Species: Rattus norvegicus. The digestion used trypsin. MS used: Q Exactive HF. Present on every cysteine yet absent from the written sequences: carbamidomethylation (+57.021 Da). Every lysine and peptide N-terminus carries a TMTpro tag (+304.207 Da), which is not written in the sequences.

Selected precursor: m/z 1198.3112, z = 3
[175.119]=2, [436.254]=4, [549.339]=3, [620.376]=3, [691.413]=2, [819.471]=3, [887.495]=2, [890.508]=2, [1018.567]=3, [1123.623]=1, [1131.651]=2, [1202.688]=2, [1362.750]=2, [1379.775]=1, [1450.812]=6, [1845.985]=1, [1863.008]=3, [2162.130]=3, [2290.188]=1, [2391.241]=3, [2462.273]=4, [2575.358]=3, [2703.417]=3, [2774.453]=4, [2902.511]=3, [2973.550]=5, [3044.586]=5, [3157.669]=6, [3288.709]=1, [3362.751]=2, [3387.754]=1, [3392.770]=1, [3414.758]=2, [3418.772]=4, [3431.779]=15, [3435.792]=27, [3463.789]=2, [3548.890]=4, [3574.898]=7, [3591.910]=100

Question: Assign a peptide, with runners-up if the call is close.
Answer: MLAAQAQLATQGGGQPSVEAPAAPRPTATQLTR (confident, 99%)

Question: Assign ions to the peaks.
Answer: 175.119 -> y1, 436.254 -> b1, 549.339 -> b2, 620.376 -> b3, 691.413 -> b4, 819.471 -> b5, 887.495 -> y8, 890.508 -> b6, 1018.567 -> b7, 1123.623 -> y10-NH3, 1131.651 -> b8, 1202.688 -> b9, 1362.750 -> y13-NH3, 1379.775 -> y13, 1450.812 -> y14, 1845.985 -> y18-NH3, 1863.008 -> y18, 2162.130 -> y22, 2290.188 -> y23, 2391.241 -> y24, 2462.273 -> y25, 2575.358 -> y26, 2703.417 -> y27, 2774.453 -> y28, 2902.511 -> y29, 2973.550 -> y30, 3044.586 -> y31, 3157.669 -> y32

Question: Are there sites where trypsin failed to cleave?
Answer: Count: 0.